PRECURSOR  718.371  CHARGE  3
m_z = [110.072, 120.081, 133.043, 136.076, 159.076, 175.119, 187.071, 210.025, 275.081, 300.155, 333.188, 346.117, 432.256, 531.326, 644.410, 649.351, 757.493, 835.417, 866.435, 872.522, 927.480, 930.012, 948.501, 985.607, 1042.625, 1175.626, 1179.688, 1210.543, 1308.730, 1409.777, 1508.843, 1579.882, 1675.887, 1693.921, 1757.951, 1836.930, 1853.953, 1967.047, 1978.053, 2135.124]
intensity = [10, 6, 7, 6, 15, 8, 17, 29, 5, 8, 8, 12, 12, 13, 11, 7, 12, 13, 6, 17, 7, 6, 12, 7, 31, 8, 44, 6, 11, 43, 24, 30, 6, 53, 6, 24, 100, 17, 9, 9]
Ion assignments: {"y1 +R": 175.119, "y3 +GT": 333.188, "y4 +V": 432.256, "y5 +V": 531.326, "y6 +L": 644.410, "y7 +I": 757.493, "y8 +D": 872.522, "y9 +I": 985.607, "y10 +G": 1042.625, "y11 +H": 1179.688, "y12 +E": 1308.730, "y13 +T": 1409.777, "y14 +V": 1508.843, "y15 +A": 1579.882, "y16 +N": 1693.921, "y17 +C[Carbamidomethyl]": 1853.953, "y17^2": 927.480, "y18 +I": 1967.047, "b2 +DA": 187.071, "b3 +I": 300.155, "y17-17": 1836.930, "a2": 159.076, "internal C[Carbamidomethyl]N": 275.081, "internal C[Carbamidomethyl]NA": 346.117, "imm(H)": 110.072, "imm(C(cam))": 133.043}
Interpretation: DAIC[Carbamidomethyl]NAVTEHGIDILVVGTR (confident)
Cleavages seen: 17 of 19; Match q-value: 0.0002; Organism: Acanthamoeba castellanii; Order not fixed by the main ion series: D1-A2, G18-T19

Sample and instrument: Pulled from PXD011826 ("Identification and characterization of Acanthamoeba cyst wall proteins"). The sample derives from Acanthamoeba castellanii str. Neff. Recorded for this sample: strain: Neff; material: purified mature cyst walls. Peptides were generated by digestion with trypsin.